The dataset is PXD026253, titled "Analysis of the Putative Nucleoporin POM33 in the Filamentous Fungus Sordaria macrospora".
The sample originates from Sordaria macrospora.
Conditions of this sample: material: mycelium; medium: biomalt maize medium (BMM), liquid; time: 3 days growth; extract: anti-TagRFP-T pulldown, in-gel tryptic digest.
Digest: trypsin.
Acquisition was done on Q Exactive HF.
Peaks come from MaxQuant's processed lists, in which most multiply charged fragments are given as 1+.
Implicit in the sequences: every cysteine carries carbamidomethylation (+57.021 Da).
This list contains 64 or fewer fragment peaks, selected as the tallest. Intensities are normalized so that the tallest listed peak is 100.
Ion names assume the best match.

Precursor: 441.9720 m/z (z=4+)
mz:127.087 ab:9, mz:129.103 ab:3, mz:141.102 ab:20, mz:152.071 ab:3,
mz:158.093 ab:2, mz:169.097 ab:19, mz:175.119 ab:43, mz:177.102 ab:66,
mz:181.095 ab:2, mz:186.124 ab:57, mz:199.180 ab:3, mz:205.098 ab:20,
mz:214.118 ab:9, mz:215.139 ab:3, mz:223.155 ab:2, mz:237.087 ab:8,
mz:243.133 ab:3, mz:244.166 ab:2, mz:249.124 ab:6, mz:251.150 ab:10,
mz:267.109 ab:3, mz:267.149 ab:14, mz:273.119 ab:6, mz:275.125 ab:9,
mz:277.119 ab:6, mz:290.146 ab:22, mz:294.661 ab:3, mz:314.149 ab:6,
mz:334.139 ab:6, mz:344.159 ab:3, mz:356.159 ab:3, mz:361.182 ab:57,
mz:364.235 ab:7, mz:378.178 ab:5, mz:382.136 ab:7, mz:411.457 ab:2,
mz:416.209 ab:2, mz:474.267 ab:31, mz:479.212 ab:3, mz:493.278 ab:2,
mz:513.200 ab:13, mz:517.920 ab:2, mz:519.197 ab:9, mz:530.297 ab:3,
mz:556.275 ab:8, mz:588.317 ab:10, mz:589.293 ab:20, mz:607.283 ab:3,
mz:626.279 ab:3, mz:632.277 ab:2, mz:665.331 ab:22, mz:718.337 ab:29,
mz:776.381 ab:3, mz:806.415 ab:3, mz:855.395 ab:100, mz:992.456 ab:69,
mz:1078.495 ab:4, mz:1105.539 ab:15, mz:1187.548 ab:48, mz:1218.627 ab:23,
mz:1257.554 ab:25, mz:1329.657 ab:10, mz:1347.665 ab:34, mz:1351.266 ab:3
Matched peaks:
* 175.12 = y1
* 290.15 = y2
* 361.18 = y3
* 181.10 = y3++
* 474.27 = y4
* 589.29 = y5
* 718.34 = y6
* 855.40 = y7
* 992.46 = y8
* 1105.54 = y9
* 1218.63 = y10
* 1347.67 = y11
* 776.38 = y13++
* 517.92 = y13+++
* 214.12 = b2
* 158.09 = y1-NH3
* 273.12 = y2-NH3
* 344.16 = y3-NH3
* 1329.66 = y11-H2O
* 665.33 = y11-H2O++
* 186.12 = a2
* 177.10 = internal GF-CO
* 205.10 = internal GF
* 215.14 = internal EL-CO
* 223.16 = internal LH-CO
* 243.13 = internal EL
* 249.12 = internal FE-CO
* 251.15 = internal LH
* 267.11 = internal HE
* 275.13 = internal HH
* 277.12 = internal FE
* 334.14 = internal GFE
* 364.24 = internal LLH
* 382.14 = internal HED
* 493.28 = internal ELLH
* 519.20 = internal HHED
Match: NVGFELLHHEDLADR 0.99
Mods: none
Chemical formula: C77H117N23O25
Theoretical neutral mass: 1763.8591 Da
Mass error: -0.1 ppm
Share of listed intensity explained: 76%
Bond coverage: 12 of 14
Protein match: Sterol 24-C-methyltransferase (SMACR_01214, A0A8S8ZPV5)
Observed mass: 1763.859 Da
Order not shown by the fragments: N1-V2, G3-F4